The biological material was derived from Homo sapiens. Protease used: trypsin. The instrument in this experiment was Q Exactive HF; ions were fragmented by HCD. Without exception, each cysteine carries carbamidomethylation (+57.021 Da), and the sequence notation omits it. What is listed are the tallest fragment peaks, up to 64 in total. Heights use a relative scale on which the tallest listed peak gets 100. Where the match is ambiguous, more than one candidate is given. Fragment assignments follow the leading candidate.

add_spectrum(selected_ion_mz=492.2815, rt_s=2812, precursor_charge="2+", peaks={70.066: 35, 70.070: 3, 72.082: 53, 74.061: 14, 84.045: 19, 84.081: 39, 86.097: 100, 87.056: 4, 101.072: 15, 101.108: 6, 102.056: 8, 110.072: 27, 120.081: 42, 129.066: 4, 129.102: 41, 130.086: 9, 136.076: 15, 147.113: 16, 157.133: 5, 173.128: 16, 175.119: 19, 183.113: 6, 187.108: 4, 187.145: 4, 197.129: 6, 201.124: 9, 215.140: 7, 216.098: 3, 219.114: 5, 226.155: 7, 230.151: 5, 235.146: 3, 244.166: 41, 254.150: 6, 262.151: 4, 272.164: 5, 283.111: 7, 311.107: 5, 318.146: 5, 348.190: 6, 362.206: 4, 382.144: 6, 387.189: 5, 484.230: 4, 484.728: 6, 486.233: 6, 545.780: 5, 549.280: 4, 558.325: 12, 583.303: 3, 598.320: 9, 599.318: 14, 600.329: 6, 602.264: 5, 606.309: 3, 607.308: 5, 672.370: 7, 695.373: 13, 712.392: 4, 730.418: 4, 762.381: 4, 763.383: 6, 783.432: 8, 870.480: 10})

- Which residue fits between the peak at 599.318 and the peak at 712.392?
  The distance between the peaks is 113.074, which fits the residue mass of leucine or isoleucine (L/I), 113.084.

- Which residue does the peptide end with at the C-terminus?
  The residue is lysine (K).

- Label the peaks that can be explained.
  147.113 y1; 486.233 y4; 599.318 y5; 712.392 y6; 783.432 y7; 870.480 y8; 201.124 b2; 272.164 b3; 129.102 y1-H2O; 130.086 y1-NH3; 695.373 y6-NH3; 348.190 y6-NH3 2+; 183.113 b2-H2O; 254.150 b3-H2O; 173.128 a2; 244.166 a3; 84.081 Imm-K-NH3; 86.097 Imm-L/I; 101.108 Imm-K; 110.072 Imm-H

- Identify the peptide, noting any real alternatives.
  LSALLSHDK, 99%

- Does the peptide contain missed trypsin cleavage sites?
  There are none.